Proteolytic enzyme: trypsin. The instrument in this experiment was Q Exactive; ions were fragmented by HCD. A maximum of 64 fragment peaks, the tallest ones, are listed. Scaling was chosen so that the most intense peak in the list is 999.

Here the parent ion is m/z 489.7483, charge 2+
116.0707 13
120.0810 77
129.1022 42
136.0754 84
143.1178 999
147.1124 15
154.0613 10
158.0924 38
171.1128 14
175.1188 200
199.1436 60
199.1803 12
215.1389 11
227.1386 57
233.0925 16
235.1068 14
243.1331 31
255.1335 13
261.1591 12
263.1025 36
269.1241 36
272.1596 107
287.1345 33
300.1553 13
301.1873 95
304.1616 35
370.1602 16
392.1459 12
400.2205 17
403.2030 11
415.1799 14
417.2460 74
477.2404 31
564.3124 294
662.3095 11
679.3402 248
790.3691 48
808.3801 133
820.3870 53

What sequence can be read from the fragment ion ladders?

The precursor's neutral mass is 977.482 Da, given m/z 489.7483 and charge 2+.

y series, read from the C-terminus, beginning at water plus a proton (19.018):
y1 175.1188: +156.1010 = R
y2 304.1616: +129.0428 = E
y3 417.2460: +113.0844 = L/I
y4 564.3124: +147.0664 = F
y5 679.3402: +115.0278 = D
y6 808.3801: +129.0399 = E
What is left from the last y ion to MH+: 170.11 = L/I with the terminal +57.02

b series read N-terminus first; origin at a proton (1.007):
b1 171.1128: +170.1055 = L/I with the terminal +57.02
b2 300.1553: +129.0425 = E
b3 415.1799: +115.0246 = D

Result: [+57.0215]-IEDFLER, 977.482 Da (calculated). Note that the steps do not separate L from I.

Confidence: highly likely, 90%
Fragment annotation: 143.12 a1 | 564.31 y4 | 679.34 y5 | 175.12 y1 | 808.38 y6 | 272.16 a2 | 120.08 imm(F) | 417.25 y3 | 790.37 y6-H2O | 158.09 y1-NH3 | 263.10 internal DF | 304.16 y2 | 287.13 y2-NH3 | 243.13 internal LE | 400.22 y3-NH3 | 235.11 internal DF-CO | 171.11 b1 | 415.18 b3 | 300.16 b2 | 261.16 internal FL | 392.15 internal EDF | 662.31 y5-NH3 | 215.14 internal LE-CO